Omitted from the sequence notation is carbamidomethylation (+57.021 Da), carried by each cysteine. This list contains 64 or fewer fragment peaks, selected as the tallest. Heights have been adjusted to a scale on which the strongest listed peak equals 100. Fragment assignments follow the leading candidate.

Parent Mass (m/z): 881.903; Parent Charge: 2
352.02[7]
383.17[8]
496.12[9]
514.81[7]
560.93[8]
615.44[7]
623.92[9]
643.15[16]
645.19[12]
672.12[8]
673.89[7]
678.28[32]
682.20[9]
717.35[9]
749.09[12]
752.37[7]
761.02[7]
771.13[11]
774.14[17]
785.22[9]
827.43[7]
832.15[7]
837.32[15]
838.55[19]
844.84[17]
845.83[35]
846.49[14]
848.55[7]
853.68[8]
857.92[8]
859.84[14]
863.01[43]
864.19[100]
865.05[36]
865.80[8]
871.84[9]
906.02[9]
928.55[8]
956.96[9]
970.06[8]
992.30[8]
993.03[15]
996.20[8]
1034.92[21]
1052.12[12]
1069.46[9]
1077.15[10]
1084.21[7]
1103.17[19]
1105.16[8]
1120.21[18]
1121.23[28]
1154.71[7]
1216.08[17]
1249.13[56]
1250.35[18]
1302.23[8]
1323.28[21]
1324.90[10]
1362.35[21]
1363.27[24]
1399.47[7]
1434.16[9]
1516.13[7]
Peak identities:
- y6, 678.28
- y7 +A, 749.09
- y8 +N, 863.01
- y9 +E, 992.30
- y10 +Q, 1120.21
- y11 +E, 1249.13
- y12 +L, 1362.35
- y13++ +A, 717.35
- y14++ +L, 774.14
- b6, 643.15
- b7 +Q, 771.13
- y10-NH3, 1103.17
- b4-H2O, 383.17
- b5-H2O, 496.12
- b9-H2O, 996.20
- b13-NH3, 1399.47
Rank 1: ESLALEQENADDTEAK
Certainty: 0.99
Modified residues: none | Elemental formula: C71H115N19O33 | Calculated monoisotopic mass: 1761.7905 Da | Explained intensity: 31% | Bonds covered: 9 of 15 | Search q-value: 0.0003 | Species: Ceratopteris richardii | Neutral mass: 1761.791 Da | Order not fixed by the main ion series: E1-S2, D11-K16

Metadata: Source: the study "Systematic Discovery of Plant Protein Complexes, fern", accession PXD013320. The origin of the sample is Ceratopteris richardii. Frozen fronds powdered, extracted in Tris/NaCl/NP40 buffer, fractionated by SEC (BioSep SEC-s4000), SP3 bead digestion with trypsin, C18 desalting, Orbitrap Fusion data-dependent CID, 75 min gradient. Sample conditions: run type: fraction series; material: frond extract; extract: native extract, size exclusion chromatography. Proteolysis: trypsin. The instrument was Orbitrap Fusion. The fragment scans are low resolution (about ±0.5 m/z).